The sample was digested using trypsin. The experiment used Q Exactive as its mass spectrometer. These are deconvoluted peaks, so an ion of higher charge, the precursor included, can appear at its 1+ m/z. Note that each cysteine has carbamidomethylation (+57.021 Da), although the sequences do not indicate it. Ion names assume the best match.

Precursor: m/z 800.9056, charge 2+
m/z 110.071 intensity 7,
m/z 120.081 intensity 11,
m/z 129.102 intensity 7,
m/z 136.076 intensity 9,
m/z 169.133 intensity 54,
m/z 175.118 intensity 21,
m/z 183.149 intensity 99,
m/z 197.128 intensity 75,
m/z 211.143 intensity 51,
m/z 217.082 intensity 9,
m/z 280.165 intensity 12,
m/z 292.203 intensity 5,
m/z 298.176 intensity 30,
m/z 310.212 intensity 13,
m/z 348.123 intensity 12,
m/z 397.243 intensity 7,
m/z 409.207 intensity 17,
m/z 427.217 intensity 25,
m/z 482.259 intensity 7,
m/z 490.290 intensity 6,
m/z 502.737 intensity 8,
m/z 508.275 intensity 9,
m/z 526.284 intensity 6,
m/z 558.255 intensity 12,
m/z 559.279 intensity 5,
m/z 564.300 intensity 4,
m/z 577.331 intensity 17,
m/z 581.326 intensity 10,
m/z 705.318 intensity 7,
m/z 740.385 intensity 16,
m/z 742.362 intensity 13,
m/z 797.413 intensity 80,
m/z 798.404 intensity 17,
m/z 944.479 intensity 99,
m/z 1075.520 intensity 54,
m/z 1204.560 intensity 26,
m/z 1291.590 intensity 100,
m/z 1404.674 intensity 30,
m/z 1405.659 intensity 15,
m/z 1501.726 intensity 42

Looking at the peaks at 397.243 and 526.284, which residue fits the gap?
That is a gap of 129.041, so it matches glutamate (E) (residue mass 129.043).

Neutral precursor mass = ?
That works out to 1599.797 Da: (m/z − 1.00728) × 2.

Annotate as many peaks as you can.
mz,ion
175.118,y1 +R
490.290,y4 +TTL
577.331,y5 +S
740.385,y6 +Y
797.413,y7 +G
944.479,y8 +F
1075.520,y9 +M
1204.560,y10 +E
1291.590,y11 +S
1404.674,y12 +L
1501.726,y13 +P
197.128,b2 +VP
310.212,b3 +L
397.243,b4 +S
526.284,b5 +E
742.362,y13-H2O^2
292.203,b3-H2O
508.275,b5-H2O
169.133,a2
183.149,internal PL-CO
211.143,internal PL
217.082,internal SE
280.165,internal PLS-H2O
298.176,internal PLS
348.123,internal SEM
427.217,internal PLSE
558.255,internal PLSEM
120.081,imm. F
136.076,imm. Y

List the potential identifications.
VPLSEMFGYSTTLR - secure, 99%

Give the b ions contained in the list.
b2, b3, b4 and b5.

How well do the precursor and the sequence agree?
theoretical_mz=800.9056; error=0.0 ppm.